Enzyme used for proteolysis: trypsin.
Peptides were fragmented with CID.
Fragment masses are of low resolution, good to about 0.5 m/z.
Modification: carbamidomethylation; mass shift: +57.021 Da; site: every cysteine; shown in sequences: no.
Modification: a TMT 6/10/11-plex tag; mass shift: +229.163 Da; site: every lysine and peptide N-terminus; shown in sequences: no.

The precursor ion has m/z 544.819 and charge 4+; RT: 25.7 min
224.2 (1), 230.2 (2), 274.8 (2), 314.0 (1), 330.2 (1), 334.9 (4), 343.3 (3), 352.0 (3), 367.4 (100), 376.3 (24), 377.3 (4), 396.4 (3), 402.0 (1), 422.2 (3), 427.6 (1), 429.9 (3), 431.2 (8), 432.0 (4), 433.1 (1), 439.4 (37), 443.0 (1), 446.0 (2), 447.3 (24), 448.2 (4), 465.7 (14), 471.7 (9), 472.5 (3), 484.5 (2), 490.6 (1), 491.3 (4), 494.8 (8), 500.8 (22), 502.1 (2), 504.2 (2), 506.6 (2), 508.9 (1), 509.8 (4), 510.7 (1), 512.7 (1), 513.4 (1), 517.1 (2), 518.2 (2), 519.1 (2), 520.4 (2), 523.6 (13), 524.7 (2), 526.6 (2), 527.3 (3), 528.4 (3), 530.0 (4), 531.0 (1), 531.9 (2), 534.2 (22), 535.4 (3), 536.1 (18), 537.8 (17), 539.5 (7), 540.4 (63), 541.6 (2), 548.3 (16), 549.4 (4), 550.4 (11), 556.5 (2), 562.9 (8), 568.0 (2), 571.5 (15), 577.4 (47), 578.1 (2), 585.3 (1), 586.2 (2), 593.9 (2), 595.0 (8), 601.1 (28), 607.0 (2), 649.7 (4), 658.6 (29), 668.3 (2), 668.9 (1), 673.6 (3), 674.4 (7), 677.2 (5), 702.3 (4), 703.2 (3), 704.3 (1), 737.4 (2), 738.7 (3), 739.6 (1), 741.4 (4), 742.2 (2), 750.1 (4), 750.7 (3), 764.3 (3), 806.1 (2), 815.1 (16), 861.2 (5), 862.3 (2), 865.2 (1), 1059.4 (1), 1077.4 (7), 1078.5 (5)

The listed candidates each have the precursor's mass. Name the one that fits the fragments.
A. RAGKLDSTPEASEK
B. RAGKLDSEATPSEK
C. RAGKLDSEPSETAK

C = RAGKLDSEPSETAK.

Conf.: firm, 99%
Peak identities: 376.3 -> y1+; 377.3 -> y1+ iso1; 439.4 -> b8+++; 447.3 -> y2+; 448.2 -> y2+ iso1; 471.7 -> b9+++; 500.8 -> b10+++; 540.4 -> precursor-H2O++++; 548.3 -> y3+; 549.4 -> y3+ iso1; 550.4 -> b6++; 577.4 -> b12+++; 601.1 -> b13+++; 658.6 -> b8++; 764.3 -> y5+; 815.1 -> b11++